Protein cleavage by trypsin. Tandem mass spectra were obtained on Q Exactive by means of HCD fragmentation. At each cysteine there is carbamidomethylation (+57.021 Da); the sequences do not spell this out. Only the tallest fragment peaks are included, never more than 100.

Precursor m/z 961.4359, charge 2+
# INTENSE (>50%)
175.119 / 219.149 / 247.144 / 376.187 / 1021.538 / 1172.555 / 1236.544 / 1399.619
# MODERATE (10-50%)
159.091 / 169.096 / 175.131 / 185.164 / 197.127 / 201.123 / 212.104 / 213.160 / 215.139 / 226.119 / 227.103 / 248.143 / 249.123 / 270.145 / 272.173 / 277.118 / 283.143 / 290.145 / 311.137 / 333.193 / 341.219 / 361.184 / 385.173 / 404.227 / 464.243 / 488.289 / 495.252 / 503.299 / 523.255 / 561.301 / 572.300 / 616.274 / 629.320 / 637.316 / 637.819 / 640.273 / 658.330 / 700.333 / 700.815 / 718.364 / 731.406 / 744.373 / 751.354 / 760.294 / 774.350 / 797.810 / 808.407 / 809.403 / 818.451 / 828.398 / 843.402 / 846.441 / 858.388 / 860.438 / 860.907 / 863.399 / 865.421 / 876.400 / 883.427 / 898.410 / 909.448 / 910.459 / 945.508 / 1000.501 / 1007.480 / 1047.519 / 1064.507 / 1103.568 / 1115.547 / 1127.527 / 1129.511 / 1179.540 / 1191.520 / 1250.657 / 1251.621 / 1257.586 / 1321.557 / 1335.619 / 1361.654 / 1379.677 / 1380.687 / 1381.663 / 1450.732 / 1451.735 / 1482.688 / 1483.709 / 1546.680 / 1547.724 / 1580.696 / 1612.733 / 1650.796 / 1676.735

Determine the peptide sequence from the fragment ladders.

Precursor (2+) at m/z 961.4359: neutral mass 1920.857 Da.

The y series is read from the C-terminus and starts from water plus a proton (19.018):
y1 175.119: +156.101 = R
y2 290.145: +115.026 = D
y3 361.184: +71.039 = A
y5 561.301: +200.117 = maybe L/I + S, or T + V; order not shown
y7 731.406: +170.105 = maybe A + V, or G + L/I; order not shown
y8 860.438: +129.032 = E
y9 1007.480: +147.042 = M(+15.99)
y10 1064.507: +57.027 = G
y11 1179.540: +115.033 = D
y12 1236.544: +57.004 = G
y13 1399.619: +163.075 = Y
y14 1546.680: +147.061 = F
MH+ minus the last y ion: 375.18 = an open gap

Series: b; read from: N-terminus; start: a proton (1.007):
b2 247.144: +246.137 = maybe F + V; order not shown
b3 376.187: +129.043 = E
b4 523.255: +147.068 = F

Partial sequence: <246.137>EFYGDGM[Oxidation]E<170.105><200.117>ADR.

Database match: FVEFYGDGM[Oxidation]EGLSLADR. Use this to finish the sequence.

Gap 246.137 -> FV (246.137)
Gap 170.105 -> GL (170.106)
Gap 200.117 -> SL (200.116)
The whole peptide comes to 1920.856 Da, against 1920.857 measured.

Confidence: 0.99
Assigned peaks: 175.12 -> y1; 290.15 -> y2; 361.18 -> y3; 561.30 -> y5; 731.41 -> y7; 860.44 -> y8; 1007.48 -> y9; 1064.51 -> y10; 1179.54 -> y11; 1236.54 -> y12; 1399.62 -> y13; 1546.68 -> y14; 247.14 -> b2; 376.19 -> b3; 523.26 -> b4; 1000.50 -> y10-CH4SO; 1172.56 -> y12-CH4SO; 1335.62 -> y13-CH4SO; 1482.69 -> y14-CH4SO; 219.15 -> a2
Probably mixed in: GTTVLAEFSAVTGNTGAVAR, charge 2, m/z 961.50; its peaks: 846.44 -> y9; 945.51 -> y10; 1250.66 -> y13; 1450.73 -> y15